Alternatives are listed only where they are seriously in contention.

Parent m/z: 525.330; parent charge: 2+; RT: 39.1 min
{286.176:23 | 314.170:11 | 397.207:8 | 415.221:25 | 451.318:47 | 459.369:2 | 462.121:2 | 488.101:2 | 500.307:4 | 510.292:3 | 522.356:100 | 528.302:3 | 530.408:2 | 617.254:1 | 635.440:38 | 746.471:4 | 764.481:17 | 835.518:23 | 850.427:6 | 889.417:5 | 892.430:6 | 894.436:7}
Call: TLAEIAK[TMTpro]
How sure: secure, 99%
PTMs: a TMTpro tag on K7
Matched intensity: 90%
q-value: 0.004
Residues whose order the peaks leave open: T1-L2
Fragment annotation:
286.18  b3
314.17  int LAE
397.21  b4-18
415.22  b4
451.32  y1
500.31  a5
510.29  b5-18
522.36  y2
528.30  b5
635.44  y3
746.47  y4-18
764.48  y4
835.52  y5

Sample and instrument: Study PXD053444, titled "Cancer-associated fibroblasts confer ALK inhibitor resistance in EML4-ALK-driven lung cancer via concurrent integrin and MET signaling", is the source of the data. The biological source of the sample is Homo sapiens. The sample: run type: fraction series; extract: whole proteome (no phospho-enrichment); tmt channels: vehicle (DMSO) or ALK inhibitor (AL1), monoculture or coculture with fibroblasts, 4 replicates each; fraction: 08. Proteolytic enzyme: trypsin. Note that the instrument was Q Exactive.